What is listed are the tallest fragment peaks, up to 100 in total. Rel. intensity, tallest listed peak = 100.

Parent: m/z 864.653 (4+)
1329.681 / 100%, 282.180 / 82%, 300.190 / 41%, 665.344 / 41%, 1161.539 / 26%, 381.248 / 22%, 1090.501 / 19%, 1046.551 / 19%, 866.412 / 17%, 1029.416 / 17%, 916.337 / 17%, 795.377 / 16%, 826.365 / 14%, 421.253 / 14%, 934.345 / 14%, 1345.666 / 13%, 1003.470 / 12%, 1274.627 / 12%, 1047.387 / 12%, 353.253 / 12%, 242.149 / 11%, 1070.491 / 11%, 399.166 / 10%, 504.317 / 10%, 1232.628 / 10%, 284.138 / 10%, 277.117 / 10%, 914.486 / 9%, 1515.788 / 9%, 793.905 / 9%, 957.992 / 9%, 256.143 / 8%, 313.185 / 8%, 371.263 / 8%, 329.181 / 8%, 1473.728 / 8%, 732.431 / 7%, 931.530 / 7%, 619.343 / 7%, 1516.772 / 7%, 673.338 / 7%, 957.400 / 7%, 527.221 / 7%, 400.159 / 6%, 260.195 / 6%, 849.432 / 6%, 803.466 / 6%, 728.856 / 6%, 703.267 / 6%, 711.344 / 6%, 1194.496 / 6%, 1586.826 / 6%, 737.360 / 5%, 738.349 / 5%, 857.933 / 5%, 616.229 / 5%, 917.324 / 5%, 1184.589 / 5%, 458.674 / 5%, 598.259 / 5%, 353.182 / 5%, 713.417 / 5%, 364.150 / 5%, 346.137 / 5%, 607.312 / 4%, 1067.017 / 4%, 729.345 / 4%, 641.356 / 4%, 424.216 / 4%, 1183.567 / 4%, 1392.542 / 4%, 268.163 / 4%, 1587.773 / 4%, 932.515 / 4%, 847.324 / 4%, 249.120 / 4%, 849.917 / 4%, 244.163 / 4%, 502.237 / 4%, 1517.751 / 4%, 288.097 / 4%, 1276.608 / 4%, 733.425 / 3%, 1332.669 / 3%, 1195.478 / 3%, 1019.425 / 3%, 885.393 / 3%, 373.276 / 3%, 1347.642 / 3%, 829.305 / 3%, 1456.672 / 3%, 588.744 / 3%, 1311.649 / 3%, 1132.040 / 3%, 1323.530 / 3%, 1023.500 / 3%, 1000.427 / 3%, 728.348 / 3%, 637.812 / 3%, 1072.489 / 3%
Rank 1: FDHSESSGSLFESMSLQLQAIASHAGMADVFR (prob. 0.99)
Modifications: none; Chemical formula: C149H227N41O50S2; Calculated monoisotopic mass: 3454.5922 Da; Intensity explained: 37%; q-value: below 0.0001; Organism: Nitrospira moscoviensis; Precursor neutral mass: 3454.583 Da; Order taken from the database: F1-H3, S4-E5, S7-G8, L10-F11, A28-D29, V30-R32
Peak annotations: 1161.539 [y11], 1090.501 [y10], 866.412 [y8], 1029.416 [b10-H2O], 916.337 [b9-H2O], 795.377 [y7], 421.253 [y3], 934.345 [b9], 1345.666 [y13], 1003.470 [y9], 1274.627 [y12], 914.486 [y17++], 793.905 [y15++], 957.992 [y18++], 313.185 [LQA internal], 329.181 [SLQ internal], 1473.728 [y14], 673.338 [y13++], 400.159 [b3], 849.432 [y16-NH3++], 728.856 [y14-NH3++], 703.267 [b6], 1194.496 [b11], 1586.826 [y15], 737.360 [y14++], 738.349 [y6], 857.933 [y16++], 616.229 [b5], 458.674 [b9-H2O++], 364.150 [FES internal], 346.137 [FES-H2O internal], 607.312 [y5], 1067.017 [y20++], 1183.567 [b22++], 1392.542 [b13-H2O], 847.324 [b8], 502.237 [y9++], 829.305 [b8-H2O], 1456.672 [y14-NH3], 588.744 [b11-H2O++], 1323.530 [b12], 1023.500 [y19++], 728.348 [y14-H2O++], 637.812 [y12++], 1072.489 [y10-H2O]
Probably mixed in: LVSVPWDQALDMLLK/2 at m/z 864.47, with 260.195 [y2], 300.190 [b3], 373.276 [y3], 504.317 [y4], 619.343 [y5], 732.431 [y6], 803.466 [y7], 1046.551 [y9], 1232.628 [y10], 1329.681 [y11]

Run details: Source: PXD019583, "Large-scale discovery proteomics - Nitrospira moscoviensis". Origin (species): Nitrospira moscoviensis. Experimental condition: run type: fraction series; strain: M-1; genome: NZ_CP011801.1; material: cells; medium: NOB mineral salts medium with nitrite; setting: membrane bioreactor, steady state; extract: soluble protein fraction, high pH reversed-phase fractionated; fraction: high pH fraction 8. Proteins were subjected to digestion with trypsin. Mass spectrometer used: Q Exactive.